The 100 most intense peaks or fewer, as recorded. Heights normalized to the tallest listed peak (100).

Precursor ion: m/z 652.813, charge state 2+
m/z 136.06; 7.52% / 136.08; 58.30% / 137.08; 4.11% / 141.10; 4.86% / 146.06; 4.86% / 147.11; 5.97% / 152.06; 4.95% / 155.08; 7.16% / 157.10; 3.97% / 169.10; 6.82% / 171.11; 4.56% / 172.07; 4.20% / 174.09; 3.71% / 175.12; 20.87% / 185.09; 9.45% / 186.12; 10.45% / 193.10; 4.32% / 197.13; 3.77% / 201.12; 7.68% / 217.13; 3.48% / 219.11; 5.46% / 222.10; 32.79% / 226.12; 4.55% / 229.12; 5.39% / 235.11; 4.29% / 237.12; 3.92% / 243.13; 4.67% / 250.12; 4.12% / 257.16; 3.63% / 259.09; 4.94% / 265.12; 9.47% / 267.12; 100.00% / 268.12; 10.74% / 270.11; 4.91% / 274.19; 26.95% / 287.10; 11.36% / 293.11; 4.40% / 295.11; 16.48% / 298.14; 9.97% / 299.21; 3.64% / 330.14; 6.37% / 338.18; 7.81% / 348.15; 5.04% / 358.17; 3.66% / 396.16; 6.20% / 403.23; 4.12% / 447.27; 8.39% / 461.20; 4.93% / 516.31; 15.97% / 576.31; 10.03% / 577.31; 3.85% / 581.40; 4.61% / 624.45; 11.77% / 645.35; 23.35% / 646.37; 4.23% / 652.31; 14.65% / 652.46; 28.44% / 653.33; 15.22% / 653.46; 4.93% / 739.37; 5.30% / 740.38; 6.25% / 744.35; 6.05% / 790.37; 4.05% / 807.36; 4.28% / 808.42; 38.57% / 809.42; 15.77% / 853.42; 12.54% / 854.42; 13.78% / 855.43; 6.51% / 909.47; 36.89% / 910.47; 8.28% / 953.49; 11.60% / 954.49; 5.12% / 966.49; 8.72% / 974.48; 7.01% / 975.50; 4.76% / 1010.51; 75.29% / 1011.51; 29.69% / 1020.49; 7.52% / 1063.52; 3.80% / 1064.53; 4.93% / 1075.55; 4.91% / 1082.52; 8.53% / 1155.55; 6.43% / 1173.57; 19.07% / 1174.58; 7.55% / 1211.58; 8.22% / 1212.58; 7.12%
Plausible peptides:
#1 MYTTYELEVR (confident)
Elemental formula: C58H89N13O19S
Monoisotopic mass: 1303.6118 Da
Bond coverage: 9 of 9
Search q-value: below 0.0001
Measured neutral mass: 1303.611 Da
Order not fixed by the main ion series: none
Peak assignments:
- a2, 267.12
- y8, 1010.51
- immonium Y, 136.08
- y6, 808.42
- y7, 909.47
- y8 isotope, 1011.51
- y2, 274.19
- y5, 645.35
- y1, 175.12
- y9, 1173.57
- b2, 295.11
- y4, 516.31
- y6 isotope, 809.42
- a2 isotope, 268.12
- internal YT, 265.12
- y7 isotope, 910.47
- internal EV-28, 201.12
- y9 isotope, 1174.58
- b3, 396.16
- internal EV, 229.12
- internal EL, 243.13
- y3, 403.23
- immonium Y isotope, 137.08
- internal YT-28, 237.12
- y2-17, 257.16

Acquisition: Taxonomy: Cupriavidus metallidurans CH34. Experimental condition: medium: Tris-buffered mineral salt medium with sodium gluconate. Peptides were generated by digestion with trypsin. Spectra from Orbitrap Exploris 480, fragmentation method HCD.